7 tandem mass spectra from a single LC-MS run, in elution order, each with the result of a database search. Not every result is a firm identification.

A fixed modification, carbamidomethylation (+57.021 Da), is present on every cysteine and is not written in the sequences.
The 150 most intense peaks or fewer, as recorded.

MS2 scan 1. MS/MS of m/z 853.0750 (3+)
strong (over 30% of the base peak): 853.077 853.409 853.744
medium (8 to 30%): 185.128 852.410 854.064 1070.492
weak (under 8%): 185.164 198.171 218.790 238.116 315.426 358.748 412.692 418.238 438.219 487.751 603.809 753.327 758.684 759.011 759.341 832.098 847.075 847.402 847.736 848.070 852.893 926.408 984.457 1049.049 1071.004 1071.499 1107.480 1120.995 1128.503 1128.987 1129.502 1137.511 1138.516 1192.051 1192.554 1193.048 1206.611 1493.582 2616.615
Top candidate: ALVPSGASTGEYEAVELRDGDKDR with a sodium ion in place of a proton (+21.982 Da) (unlocalised) (confidence 40%); else something unlisted (confidence 60%)
Peak annotations:
mz,ion
185.128,b_2
418.238,y_3
487.751,y_8++
847.075,prec-H2O+++
847.402,prec-H2O+++ iso1
847.736,prec-H2O+++ iso2
848.070,prec-H2O+++ iso3
853.077,prec+++
853.409,prec+++ iso1
853.744,prec+++ iso2
984.457,b_19++
1070.492,b_21++
1128.503,y_21-H2O++
1128.987,y_21-NH3++
1137.511,y_21++
1192.051,b_23++
1192.554,b_23++ iso1
1193.048,b_23++ iso2

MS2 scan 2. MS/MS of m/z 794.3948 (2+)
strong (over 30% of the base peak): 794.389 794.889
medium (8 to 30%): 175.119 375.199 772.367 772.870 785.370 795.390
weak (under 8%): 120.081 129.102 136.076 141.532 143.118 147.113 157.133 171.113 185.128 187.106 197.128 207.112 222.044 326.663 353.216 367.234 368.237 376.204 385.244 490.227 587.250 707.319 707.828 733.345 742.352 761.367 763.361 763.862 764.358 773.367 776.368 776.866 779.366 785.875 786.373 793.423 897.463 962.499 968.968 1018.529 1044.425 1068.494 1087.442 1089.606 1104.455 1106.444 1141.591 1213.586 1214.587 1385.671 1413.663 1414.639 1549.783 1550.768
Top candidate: AVITVPAYFNDAER plus a sodium ion in place of a proton (+21.982 Da), site not determined (confidence 40%); else something unlisted (confidence 60%)
Peak annotations:
mz,ion
120.081,imm F
136.076,imm Y
143.118,a_2
171.113,b_2
175.119,y_1
367.234,b_4-H2O
368.237,b_4-H2O iso1
375.199,y_3
376.204,y_3 iso1
385.244,b_4
794.389,prec++
794.889,prec++ iso1
795.390,prec++ iso2
1087.442,y_9-NH3
1213.586,b_11
1214.587,b_11 iso1
1385.671,a_13
1413.663,b_13

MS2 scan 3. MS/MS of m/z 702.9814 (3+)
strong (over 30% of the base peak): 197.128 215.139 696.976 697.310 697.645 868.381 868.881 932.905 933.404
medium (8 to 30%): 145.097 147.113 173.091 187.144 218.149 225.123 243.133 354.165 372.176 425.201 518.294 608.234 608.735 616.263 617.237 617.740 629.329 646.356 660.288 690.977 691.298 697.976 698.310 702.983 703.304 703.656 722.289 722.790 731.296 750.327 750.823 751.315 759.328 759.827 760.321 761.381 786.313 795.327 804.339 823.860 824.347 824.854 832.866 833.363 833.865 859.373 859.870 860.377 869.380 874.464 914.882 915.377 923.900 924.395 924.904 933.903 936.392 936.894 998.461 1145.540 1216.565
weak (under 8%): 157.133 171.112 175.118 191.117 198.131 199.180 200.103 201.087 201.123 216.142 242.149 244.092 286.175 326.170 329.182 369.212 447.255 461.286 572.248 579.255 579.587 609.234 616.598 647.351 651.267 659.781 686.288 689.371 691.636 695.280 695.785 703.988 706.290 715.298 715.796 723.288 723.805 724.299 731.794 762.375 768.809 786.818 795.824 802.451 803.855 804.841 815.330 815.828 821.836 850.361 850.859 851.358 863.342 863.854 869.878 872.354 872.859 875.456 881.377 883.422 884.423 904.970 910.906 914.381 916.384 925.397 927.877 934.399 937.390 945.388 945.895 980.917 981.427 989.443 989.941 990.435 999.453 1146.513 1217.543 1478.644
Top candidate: ELEAFAQFGSDLDQATQAK and a calcium ion in place of two protons (+37.947 Da), position not fixed by the fragments (confidence 90%)
Peak annotations:
mz,ion
145.097,AT-CO internal
147.113,y_1
173.091,AT internal
200.103,AQ internal
201.087,EA internal
201.123,y_2-NH3
215.139,a_2
216.142,a_2 iso1
218.149,y_2
225.123,b_2-H2O
243.133,b_2
244.092,DQ internal
329.182,y_3-NH3
354.165,b_3-H2O
372.176,b_3
425.201,b_4-H2O
447.255,y_4
518.294,y_5
579.255,y_16+++
579.587,y_16+++ iso1
629.329,y_6-NH3
646.356,y_6
651.267,y_12-NH3++
659.781,y_12++
696.976,prec-H2O+++
697.310,prec-H2O+++ iso1
697.645,prec-H2O+++ iso2
697.976,prec-H2O+++ iso3
702.983,prec+++
715.298,y_13-NH3++
715.796,y_13-NH3++ iso1
723.805,y_13++
750.327,y_14-H2O++
750.823,y_14-H2O++ iso1
759.328,y_14++
759.827,y_14++ iso1
761.381,y_7
823.860,y_15-H2O++
824.347,y_15-NH3++
824.854,y_15-NH3++ iso1
832.866,y_15++
833.363,y_15++ iso1
833.865,y_15++ iso2
859.373,y_16-H2O++
859.870,y_16-NH3++
860.377,y_16-NH3++ iso1
868.381,y_16++
868.881,y_16++ iso1
869.380,y_16++ iso2
869.878,y_16++ iso3
874.464,y_8
923.900,y_17-H2O++
924.395,y_17-H2O++ iso1
924.904,y_17-H2O++ iso2
932.905,y_17++
933.404,y_17++ iso1
933.903,y_17++ iso2
934.399,y_17++ iso3
989.443,y_18++
989.941,y_18++ iso1
990.435,y_18++ iso2

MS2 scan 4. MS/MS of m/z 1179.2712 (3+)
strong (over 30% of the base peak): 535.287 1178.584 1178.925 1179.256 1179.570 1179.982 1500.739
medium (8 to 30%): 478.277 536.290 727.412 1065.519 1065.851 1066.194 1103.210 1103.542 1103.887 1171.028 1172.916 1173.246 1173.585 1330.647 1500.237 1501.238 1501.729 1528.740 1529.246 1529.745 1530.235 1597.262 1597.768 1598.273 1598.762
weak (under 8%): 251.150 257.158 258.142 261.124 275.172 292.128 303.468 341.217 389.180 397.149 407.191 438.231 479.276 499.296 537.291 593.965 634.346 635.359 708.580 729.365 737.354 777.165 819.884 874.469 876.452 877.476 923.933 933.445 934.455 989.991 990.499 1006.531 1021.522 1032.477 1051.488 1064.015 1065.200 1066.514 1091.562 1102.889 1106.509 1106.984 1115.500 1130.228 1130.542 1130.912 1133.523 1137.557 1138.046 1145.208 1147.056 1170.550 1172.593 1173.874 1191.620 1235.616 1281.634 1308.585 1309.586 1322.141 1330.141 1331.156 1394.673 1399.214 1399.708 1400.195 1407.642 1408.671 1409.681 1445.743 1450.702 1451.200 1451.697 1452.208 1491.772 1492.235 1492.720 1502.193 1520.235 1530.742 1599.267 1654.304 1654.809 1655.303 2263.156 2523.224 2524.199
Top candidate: NIIHGSDSLESAEREINIFFKQEELVPYQK selected as M+2 (confidence 90%)
Elemental formula: C158H245N41O51
Peak annotations:
mz,ion
251.150,IH internal
257.158,y_2-H2O
258.142,y_2-NH3
261.124,PY internal
275.172,y_2
292.128,YQ internal
341.217,b_3
389.180,PYQ internal
438.231,y_3
478.277,b_4
479.276,b_4 iso1
535.287,y_4
536.290,y_4 iso1
537.291,y_4 iso2
634.346,y_5
737.354,b_7
819.884,b_15++
933.445,b_17++
989.991,b_18++
990.499,b_18++ iso1
1102.889,y_28+++
1172.593,prec-H2O+++
1172.916,prec-NH3+++
1173.246,prec-NH3+++ iso1
1173.585,prec-NH3+++ iso2
1399.214,y_23++
1399.708,y_23++ iso1
1450.702,b_25++
1451.200,b_25++ iso1
1451.697,b_25++ iso2
1452.208,b_25++ iso3
1491.772,b_26-NH3++
1500.237,b_26++
1500.739,b_26++ iso1
1501.238,b_26++ iso2
1501.729,b_26++ iso3
1520.235,y_26-NH3++
1528.740,y_26++
1529.246,y_26++ iso1
1529.745,y_26++ iso2
1530.235,y_26++ iso3
1597.262,y_27++
1597.768,y_27++ iso1
1598.273,y_27++ iso2
1598.762,y_27++ iso3

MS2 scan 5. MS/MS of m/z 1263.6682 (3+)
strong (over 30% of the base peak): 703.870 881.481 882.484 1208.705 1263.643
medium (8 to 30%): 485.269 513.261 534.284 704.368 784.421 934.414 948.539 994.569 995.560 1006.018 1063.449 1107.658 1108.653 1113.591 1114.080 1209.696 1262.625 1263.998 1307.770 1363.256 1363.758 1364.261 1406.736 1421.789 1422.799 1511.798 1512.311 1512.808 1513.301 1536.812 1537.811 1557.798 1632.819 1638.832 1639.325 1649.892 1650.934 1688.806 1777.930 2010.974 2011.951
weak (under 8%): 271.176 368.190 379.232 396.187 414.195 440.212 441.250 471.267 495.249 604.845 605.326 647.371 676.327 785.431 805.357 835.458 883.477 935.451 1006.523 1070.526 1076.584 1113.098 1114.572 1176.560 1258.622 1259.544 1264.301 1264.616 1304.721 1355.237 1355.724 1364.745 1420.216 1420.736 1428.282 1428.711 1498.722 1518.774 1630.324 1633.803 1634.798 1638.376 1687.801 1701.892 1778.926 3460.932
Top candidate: GAGLDVYEEEPVAKDNPLLQLDNVTLLPHIGSATAK selected as M+1 (confidence 98%)
Elemental formula: C168H271N43O56
Peak annotations:
mz,ion
396.187,b_5-H2O
414.195,b_5
440.212,DNPL internal
441.250,y_9++
485.269,a_6
495.249,b_6-H2O
513.261,b_6
534.284,y_6
604.845,y_12++
647.371,y_7
676.327,b_7
784.421,y_8
785.431,y_8 iso1
805.357,b_8
881.481,y_9
882.484,y_9 iso1
934.414,b_9
994.569,y_10
1006.018,b_19++
1006.523,b_19++ iso1
1063.449,b_10
1107.658,y_11
1108.653,y_11 iso1
1208.705,y_12
1307.770,y_13
1363.256,y_26++
1363.758,y_26++ iso1
1364.261,y_26++ iso2
1421.789,y_14
1422.799,y_14 iso1
1536.812,y_15
1537.811,y_15 iso1
1638.376,y_30++
1649.892,y_16
1687.801,b_16
1688.806,b_16 iso1
2010.974,b_19

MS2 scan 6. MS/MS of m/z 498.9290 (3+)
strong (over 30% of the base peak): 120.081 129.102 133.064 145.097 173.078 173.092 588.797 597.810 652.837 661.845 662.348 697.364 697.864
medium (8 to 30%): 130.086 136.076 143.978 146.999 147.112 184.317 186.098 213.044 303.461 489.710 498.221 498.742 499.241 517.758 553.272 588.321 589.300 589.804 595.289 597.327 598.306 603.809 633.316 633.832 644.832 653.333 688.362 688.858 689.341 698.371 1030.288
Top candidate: TAEIVVAIIEEAAK, carrying a calcium ion in place of two protons (+37.947 Da) at an undetermined site (confidence 20%); else IGFAMIEAAEKEGK selected as M+1 (confidence 5%); else something unlisted (confidence 75%)
The evidence is split between these peptides.
Peak annotations for the first candidate:
mz,ion
129.102,y_1-H2O
130.086,y_1-NH3
145.097,y_3++
147.112,y_1
173.092,b_2
588.321,y_11-H2O++
597.327,y_11++
652.837,y_12-H2O++
653.333,y_12-H2O++ iso1
661.845,y_12++
662.348,y_12++ iso1
688.362,y_13-H2O++
688.858,y_13-H2O++ iso1
697.364,y_13++
697.864,y_13++ iso1
698.371,y_13++ iso2

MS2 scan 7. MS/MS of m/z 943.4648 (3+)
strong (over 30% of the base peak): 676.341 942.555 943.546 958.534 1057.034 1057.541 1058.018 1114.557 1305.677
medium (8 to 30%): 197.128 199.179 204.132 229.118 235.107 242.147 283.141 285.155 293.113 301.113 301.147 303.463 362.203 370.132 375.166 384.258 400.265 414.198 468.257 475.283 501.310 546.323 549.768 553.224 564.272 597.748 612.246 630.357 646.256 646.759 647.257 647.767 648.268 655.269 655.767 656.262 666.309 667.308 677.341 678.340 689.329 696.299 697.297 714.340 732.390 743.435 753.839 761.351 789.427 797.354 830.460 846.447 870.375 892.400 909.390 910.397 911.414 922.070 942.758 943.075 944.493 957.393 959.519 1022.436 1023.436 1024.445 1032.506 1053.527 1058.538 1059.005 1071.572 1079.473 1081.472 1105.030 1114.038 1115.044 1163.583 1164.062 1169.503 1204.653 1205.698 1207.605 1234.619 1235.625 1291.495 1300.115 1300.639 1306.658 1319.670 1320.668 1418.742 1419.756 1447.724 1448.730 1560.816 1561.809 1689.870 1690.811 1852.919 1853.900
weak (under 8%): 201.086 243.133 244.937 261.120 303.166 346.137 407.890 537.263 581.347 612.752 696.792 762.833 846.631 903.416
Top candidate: LDGQSVN[+0.9840]PYYELQDFVQSLETPRK selected as M+1 (confidence 80%); else LDGQSVNPYYELQDFVQSLETPRK selected as M+2 (confidence 5%)
Either deamidation, or the instrument picked a heavier isotope.
Peak annotations for the first candidate:
mz,ion
229.118,b_2
301.113,DGQ internal
400.265,y_3
414.198,b_4
501.310,y_4
553.224,PYYE internal
630.357,y_5
666.309,PYYEL internal
667.308,PYYEL internal iso1
743.435,y_6
830.460,y_7
958.534,y_8
1057.034,y_17++
1057.541,y_17++ iso1
1114.557,y_18++
1164.062,y_19++
1204.653,y_10
1207.605,y_20++
1300.115,y_22++
1319.670,y_11
1320.668,y_11 iso1
1447.724,y_12
1448.730,y_12 iso1
1560.816,y_13
1561.809,y_13 iso1
1689.870,y_14
1852.919,y_15

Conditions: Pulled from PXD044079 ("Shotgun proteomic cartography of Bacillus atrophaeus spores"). The sample under study is from Bacillus atrophaeus ATCC 9372. Experimental condition: strain: ATCC 9372; material: spores; extract: SDS-PAGE single band, trypsin digest. Digestion: trypsin. Measured on Q Exactive HF.